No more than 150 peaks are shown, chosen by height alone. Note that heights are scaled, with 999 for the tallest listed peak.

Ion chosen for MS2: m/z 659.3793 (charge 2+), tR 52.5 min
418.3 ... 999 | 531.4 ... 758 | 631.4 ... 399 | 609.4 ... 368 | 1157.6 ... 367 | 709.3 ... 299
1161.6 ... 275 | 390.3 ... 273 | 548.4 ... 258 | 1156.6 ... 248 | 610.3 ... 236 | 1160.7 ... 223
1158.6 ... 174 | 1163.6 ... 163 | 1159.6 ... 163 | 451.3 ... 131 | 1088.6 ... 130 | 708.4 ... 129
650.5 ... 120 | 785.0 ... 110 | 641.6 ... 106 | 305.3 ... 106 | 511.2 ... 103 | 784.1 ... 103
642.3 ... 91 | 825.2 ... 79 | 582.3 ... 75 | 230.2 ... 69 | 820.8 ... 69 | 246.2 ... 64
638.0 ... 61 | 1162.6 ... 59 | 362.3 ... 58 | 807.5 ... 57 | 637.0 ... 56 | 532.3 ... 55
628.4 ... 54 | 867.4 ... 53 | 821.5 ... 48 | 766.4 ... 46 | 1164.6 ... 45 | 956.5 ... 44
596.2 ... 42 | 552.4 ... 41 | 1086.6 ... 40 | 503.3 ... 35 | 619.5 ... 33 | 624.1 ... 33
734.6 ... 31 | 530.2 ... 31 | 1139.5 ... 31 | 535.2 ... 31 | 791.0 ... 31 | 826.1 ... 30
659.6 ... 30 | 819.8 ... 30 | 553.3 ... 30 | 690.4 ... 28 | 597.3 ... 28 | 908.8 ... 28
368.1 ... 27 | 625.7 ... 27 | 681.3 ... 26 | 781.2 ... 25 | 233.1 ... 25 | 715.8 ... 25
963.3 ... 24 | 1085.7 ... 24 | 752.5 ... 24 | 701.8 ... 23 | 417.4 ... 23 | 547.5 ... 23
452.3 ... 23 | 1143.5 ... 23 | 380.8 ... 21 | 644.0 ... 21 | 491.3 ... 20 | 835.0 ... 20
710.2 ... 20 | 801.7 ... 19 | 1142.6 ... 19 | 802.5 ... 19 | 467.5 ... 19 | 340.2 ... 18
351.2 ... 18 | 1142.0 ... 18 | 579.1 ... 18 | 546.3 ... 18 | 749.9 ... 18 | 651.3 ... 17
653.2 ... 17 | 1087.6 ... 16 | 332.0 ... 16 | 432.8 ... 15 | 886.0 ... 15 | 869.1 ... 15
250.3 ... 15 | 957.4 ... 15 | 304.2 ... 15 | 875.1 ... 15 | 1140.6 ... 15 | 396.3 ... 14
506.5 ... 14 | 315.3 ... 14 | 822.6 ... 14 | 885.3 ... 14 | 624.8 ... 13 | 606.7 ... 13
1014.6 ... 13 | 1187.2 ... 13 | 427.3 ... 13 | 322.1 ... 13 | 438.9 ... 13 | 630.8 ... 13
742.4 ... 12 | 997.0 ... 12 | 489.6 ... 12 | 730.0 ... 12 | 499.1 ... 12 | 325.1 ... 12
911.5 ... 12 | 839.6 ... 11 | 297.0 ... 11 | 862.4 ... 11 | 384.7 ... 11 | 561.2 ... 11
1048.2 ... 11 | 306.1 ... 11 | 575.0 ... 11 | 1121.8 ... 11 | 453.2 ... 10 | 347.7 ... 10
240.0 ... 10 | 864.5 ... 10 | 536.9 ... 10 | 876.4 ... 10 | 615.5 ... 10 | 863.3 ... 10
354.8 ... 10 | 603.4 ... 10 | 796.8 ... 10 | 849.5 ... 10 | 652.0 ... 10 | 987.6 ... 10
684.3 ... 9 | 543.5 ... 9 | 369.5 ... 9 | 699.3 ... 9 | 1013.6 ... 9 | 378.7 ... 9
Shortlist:
  (tmtpro)-GC(mmts)VVGTK(tmtpro) | confident
Modified residues: a TMTpro tag on the N-terminus, methylthio (MMTS) blocking on C2 and a TMTpro tag on K7; Calculated mass: 1316.7442 Da; Precursor mass error: -0.1 ppm; Share of listed intensity explained: 20%; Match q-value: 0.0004; Organism: Homo sapiens; Observed mass: 1316.744 Da; Stretches of unproven order: none
Assignments: 362.3 -> b_1; 451.3 -> y_1; 452.3 -> y_1 iso1; 511.2 -> b_2; 552.4 -> y_2; 582.3 -> a_3; 609.4 -> y_3; 610.3 -> b_3; 650.5 -> precursor-H2O²⁺; 681.3 -> a_4; 690.4 -> y_4-H2O; 708.4 -> y_4; 709.3 -> b_4; 710.2 -> b_4 iso1; 766.4 -> b_5; 807.5 -> y_5; 867.4 -> b_6; 956.5 -> y_6; 957.4 -> y_6 iso1

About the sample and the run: The analysed material came from Homo sapiens. The sample: strain: neuroblastoma cell line expressing inducible ALK-BirA*; material: cells; extract: streptavidin pull-down of biotinylated proteins. Proteins were proteolysed with trypsin. Fragmentation by CID; spectra measured on Orbitrap Fusion Lumos. Fragments were measured at unit resolution, so match them within 0.5 m/z.